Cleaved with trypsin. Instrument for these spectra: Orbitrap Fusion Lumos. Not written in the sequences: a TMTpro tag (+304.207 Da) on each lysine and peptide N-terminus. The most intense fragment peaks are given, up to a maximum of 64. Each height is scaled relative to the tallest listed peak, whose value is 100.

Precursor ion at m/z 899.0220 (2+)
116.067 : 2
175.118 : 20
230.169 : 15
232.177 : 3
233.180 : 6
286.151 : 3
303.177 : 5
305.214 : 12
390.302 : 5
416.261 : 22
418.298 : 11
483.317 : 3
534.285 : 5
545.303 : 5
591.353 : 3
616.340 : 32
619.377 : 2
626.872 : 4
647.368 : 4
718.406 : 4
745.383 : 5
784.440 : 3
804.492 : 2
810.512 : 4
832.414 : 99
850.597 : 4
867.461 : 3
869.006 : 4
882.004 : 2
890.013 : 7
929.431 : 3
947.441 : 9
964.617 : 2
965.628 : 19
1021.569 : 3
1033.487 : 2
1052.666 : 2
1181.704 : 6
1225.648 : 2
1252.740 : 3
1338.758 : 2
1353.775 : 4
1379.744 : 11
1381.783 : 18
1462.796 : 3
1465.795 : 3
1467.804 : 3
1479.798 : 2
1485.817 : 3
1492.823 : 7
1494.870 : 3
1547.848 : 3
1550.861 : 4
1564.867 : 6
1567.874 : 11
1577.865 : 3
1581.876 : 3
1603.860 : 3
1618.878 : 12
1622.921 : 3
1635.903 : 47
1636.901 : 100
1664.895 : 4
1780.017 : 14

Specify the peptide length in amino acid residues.
The peptide is 10 residues long.

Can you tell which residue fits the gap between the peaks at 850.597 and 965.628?
Measured gap 115.031 versus residue mass 115.027: a match to aspartate (D).

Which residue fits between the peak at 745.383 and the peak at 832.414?
For a gap of 87.031, the match is serine (S), with residue mass 87.032.

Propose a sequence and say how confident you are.
  LKDSEAELQR (confident)

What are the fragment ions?
175.12 = y1 | 286.15 = y2-NH3 | 303.18 = y2 | 305.21 = tag ion | 390.30 = a1 | 416.26 = y3 | 418.30 = b1 | 545.30 = y4 | 591.35 = b5++ | 616.34 = y5 | 626.87 = b6++ | 745.38 = y6 | 832.41 = y7 | 850.60 = b2 | 890.01 = parent-H2O++ | 929.43 = y8-H2O | 947.44 = y8 | 965.63 = b3 | 1052.67 = b4 | 1181.70 = b5 | 1252.74 = b6 | 1379.74 = y9 | 1381.78 = b7 | 1494.87 = b8 | 1622.92 = b9

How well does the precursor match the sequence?
m/z (calc) = 899.0217; error = +0.3 ppm.

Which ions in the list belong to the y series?
y1, y2, y3, y4, y5, y6, y7, y8 and y9.

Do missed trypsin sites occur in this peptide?
missed=1; after K2.

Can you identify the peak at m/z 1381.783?
That's b7 at m/z 1381.783, in other words the first 7 residues (LKDSEAE), charge 1+.